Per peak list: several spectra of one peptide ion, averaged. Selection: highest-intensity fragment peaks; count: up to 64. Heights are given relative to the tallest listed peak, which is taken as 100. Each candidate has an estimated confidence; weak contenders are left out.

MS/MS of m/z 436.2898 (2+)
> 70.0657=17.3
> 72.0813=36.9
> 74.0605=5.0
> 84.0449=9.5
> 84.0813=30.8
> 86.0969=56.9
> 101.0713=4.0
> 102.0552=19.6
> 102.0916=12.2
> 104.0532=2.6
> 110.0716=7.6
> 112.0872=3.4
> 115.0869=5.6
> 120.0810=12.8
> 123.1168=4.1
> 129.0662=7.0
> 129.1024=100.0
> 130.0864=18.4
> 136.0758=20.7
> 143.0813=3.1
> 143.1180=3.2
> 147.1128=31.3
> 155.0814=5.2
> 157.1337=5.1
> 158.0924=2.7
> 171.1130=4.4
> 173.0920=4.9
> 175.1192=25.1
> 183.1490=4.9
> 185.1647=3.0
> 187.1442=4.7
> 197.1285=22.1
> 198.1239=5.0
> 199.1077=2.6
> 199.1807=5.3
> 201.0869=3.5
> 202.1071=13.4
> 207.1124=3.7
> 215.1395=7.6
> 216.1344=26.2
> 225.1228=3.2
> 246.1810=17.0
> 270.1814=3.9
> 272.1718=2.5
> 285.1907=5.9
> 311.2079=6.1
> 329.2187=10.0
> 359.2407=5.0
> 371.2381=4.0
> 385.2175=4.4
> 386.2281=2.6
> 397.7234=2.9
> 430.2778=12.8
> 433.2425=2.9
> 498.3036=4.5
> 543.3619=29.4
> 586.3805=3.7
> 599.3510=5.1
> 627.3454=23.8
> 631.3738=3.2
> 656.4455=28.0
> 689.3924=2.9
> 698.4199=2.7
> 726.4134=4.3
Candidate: SKILAAIR
Estimated confidence: 0.99
Could also be: none
Modified residues: none
Elemental formula: C39H74N12O10
Monoisotopic mass: 870.5651 Da
Backbone bonds with an ion: 5 of 7
Species: Escherichia coli
Residues the ladder does not order: S1-K2, A6-I7
Peak assignments: immonium L/I (86.10) | immonium K-NH3 (84.08) | y5 (543.36) | y6 (656.45) | b2 (216.13) | y1 (175.12) | y4 (430.28) | b3 (329.22) | b3-H2O (311.21) | y3 (359.24) | b2-H2O (198.12) | immonium R-NH3 (112.09) | y1-NH3 (158.09) | b2-NH3 (199.11)

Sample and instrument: Taxonomy: Escherichia coli. The spectra were recorded with HCD fragmentation.